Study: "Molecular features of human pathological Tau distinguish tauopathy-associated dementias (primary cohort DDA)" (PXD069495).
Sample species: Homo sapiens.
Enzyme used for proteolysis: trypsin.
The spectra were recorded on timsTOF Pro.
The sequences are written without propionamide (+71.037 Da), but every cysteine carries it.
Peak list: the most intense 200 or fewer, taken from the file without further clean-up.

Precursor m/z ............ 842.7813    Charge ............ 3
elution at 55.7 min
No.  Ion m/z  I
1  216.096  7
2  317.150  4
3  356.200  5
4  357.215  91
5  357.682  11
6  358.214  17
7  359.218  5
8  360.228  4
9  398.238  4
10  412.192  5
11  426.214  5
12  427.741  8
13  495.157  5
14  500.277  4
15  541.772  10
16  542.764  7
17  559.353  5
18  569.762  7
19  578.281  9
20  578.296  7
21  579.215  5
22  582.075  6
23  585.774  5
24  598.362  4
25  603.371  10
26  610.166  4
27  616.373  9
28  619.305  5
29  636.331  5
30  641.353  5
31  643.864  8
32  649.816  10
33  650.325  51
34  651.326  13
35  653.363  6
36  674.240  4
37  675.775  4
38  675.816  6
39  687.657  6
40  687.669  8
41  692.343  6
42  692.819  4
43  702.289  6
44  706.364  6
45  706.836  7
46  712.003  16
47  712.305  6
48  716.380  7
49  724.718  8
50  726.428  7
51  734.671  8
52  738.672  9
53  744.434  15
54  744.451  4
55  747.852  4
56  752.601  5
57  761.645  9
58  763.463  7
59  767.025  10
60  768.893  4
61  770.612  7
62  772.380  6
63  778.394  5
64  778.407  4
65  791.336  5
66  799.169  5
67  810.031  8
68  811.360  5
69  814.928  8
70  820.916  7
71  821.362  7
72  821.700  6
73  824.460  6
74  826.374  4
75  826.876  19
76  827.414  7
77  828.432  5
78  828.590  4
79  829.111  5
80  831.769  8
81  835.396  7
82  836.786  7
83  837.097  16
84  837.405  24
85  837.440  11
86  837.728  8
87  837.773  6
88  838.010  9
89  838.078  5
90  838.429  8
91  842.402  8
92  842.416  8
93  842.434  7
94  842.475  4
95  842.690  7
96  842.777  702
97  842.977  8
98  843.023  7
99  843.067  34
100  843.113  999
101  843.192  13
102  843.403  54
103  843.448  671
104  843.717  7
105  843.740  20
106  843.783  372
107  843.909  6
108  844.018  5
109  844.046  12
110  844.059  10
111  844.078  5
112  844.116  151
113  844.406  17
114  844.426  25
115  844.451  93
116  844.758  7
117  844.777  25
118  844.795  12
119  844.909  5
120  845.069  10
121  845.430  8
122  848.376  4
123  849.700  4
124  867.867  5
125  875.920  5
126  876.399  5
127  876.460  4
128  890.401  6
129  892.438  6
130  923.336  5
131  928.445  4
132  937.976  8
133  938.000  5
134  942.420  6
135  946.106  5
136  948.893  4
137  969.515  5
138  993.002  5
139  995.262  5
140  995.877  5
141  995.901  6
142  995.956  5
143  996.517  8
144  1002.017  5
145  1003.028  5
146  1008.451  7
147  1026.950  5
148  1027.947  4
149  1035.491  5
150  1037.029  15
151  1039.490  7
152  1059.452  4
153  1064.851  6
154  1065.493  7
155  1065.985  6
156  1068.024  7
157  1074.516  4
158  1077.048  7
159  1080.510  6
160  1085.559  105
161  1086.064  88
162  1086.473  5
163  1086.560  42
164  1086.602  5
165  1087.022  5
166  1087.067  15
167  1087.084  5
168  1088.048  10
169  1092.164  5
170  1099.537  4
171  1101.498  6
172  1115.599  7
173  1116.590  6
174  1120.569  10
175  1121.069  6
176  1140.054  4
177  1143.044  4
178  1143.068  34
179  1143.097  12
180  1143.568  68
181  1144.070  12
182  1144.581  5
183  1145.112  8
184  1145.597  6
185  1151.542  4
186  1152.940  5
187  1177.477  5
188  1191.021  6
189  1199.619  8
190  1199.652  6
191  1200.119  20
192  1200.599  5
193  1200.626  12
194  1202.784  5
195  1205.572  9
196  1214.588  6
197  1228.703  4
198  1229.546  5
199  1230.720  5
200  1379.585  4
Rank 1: KLDPAQSASREN(deam)LLEEQGSIALR
Reliability: probable
Also possible: none in contention
Molecular formula: C106H180N32O39
Theoretical neutral mass: 2525.3085 Da
Intensity explained: 28%
Source protein: Spectrin alpha chain, non-erythrocytic 1 (SPTAN1, Q13813)
Location: 1023-1045
Taxon: Homo sapiens
Explained peaks: 357.22 = b3, 358.21 = b3 iso1, 359.22 = b3 iso2, 559.35 = y5, 598.36 = y6-18, 616.37 = y6, 636.33 = b6-17, 649.82 = b12^2, 653.36 = b6, 706.36 = b13^2, 726.43 = y7-18, 744.43 = y7, 814.93 = y14^2, 827.41 = b15^2, 836.79 = parent-18^3, 837.10 = parent-17^3, 842.78 = parent^3, 993.00 = y18-17^2, 1037.03 = y19^2, 1077.05 = y20-17^2, 1085.56 = y20^2, 1086.06 = y20^2 iso1, 1086.56 = y20^2 iso2, 1087.07 = y20^2 iso3, 1115.60 = y10, 1143.07 = y21^2, 1143.57 = y21^2 iso1, 1144.07 = y21^2 iso2, 1144.58 = y21^2 iso3, 1199.62 = y22^2, 1200.12 = y22^2 iso1, 1200.63 = y22^2 iso2, 1228.70 = y11